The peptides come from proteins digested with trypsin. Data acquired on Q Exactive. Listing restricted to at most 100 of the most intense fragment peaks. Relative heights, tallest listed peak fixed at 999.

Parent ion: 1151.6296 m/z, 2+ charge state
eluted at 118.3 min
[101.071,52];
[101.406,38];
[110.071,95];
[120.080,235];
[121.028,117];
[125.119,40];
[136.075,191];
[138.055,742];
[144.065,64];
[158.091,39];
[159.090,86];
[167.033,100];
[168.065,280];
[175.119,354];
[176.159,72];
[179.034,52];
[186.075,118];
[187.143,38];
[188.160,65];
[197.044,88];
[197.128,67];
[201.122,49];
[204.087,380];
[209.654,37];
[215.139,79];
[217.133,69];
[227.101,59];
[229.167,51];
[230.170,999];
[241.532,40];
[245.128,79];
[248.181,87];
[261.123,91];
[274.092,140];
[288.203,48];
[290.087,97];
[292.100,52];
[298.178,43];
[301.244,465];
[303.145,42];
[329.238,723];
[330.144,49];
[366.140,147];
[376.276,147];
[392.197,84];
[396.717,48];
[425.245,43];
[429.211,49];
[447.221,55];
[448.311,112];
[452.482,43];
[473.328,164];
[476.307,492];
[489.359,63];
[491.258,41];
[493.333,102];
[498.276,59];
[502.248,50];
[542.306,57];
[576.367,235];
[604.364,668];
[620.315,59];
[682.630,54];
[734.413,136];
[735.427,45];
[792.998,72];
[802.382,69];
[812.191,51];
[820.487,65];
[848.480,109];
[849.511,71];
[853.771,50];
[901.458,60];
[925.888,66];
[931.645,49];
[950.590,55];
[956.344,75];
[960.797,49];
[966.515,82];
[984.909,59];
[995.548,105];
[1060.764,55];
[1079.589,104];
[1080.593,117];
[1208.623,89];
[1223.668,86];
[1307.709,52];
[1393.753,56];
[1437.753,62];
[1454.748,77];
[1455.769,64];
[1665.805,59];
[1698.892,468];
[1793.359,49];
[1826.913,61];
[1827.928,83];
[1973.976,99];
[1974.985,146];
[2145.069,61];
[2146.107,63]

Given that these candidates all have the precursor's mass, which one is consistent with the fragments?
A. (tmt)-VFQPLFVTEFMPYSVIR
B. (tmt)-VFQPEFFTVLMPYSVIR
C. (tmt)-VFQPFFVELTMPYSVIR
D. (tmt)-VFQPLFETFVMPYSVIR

Answer: C
Matched fragment ions of the b and y series: 7 for A, 7 for B, 14 for C and 7 for D.

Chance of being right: 99%
Ions assigned:
- y1, 175.119
- y2, 288.203
- y6, 734.413
- y8, 966.515
- y9, 1079.589
- y10, 1208.623
- y11, 1307.709
- y14, 1698.892
- b1, 329.238
- b2, 476.307
- b3, 604.364
- b5, 848.480
- b6, 995.548
- b8, 1223.668
- y1-NH3, 158.091
- y12-NH3, 1437.753
- a1, 301.244
- a2, 448.311
- a3, 576.367
- a5, 820.487
- int(PFF), 392.197
- int(PYSV), 447.221
- imm Q, 101.071
- imm F, 120.080
- imm Y, 136.075
- tag ion, 230.170
- y9 13C, 1080.593